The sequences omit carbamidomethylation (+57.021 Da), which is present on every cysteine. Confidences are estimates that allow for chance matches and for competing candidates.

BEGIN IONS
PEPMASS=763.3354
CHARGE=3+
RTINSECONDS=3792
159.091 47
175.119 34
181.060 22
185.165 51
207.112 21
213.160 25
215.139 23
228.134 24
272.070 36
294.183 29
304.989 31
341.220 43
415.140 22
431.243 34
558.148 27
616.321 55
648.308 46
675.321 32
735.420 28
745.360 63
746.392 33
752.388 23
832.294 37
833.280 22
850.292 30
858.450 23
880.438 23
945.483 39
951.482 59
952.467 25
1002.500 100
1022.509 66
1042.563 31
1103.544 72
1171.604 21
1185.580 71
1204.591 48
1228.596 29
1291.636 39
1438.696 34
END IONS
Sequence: QCGSCWAFSTTGSLEGQHFK, 99%
Mods: only the fixed ones; Intensity explained: 48%; Order not fixed by the main ion series: Q1-A7, G16-Q17, F19-K20
Peak identities: 294.18 y2; 431.24 y3; 616.32 y5; 745.36 y6; 858.45 y7; 945.48 y8; 1002.50 y9; 1103.54 y10; 1204.59 y11; 1291.64 y12; 1438.70 y13; 850.29 b7; 272.07 b2-17; 415.14 b4-18; 832.29 b7-18; 833.28 b7-17; 159.09 W immonium

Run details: The protein sample was treated with trypsin for digestion. MS2 spectra: HCD, acquired on Q Exactive HF-X.